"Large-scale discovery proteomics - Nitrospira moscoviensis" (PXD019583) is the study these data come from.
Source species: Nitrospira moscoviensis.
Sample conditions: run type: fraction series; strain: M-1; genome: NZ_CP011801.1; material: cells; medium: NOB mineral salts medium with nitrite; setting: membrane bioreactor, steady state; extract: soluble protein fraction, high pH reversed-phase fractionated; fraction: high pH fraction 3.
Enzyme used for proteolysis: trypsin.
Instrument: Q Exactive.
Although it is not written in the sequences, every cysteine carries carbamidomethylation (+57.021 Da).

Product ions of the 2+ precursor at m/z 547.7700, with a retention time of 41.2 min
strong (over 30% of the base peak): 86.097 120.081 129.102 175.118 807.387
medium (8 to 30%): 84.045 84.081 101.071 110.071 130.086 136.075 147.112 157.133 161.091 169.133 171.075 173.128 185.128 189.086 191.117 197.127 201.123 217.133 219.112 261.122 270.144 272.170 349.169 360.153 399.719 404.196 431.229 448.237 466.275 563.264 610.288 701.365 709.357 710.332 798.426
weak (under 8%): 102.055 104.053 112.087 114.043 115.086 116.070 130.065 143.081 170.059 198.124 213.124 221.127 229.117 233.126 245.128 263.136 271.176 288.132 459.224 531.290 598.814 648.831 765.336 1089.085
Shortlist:
1. TSVPFDVSDK, 99%
PTMs: none
Molecular formula: C48H75N11O18
Monoisotopic mass: 1093.5292 Da
Mass error: -3.4 ppm
Matched intensity: 39%
Bond coverage: 7 of 9
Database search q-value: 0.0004
Species: Nitrospira moscoviensis
Observed mass: 1093.525 Da
Residues the ladder does not order: T1-S2, S8-D9
Peak annotations:
y1-H2O: 129.102
y7: 807.387
immonium F: 120.081
b2: 189.086
PFD internal: 360.153
b2-H2O: 171.075
y7²⁺: 404.196
y1: 147.112
immonium K-NH3: 84.081
b3-H2O: 270.144
a2: 161.091
y6: 710.332
y5: 563.264
y3: 349.169
SVPF internal: 431.229
y4: 448.237
y1-NH3: 130.086
VPFD internal: 459.224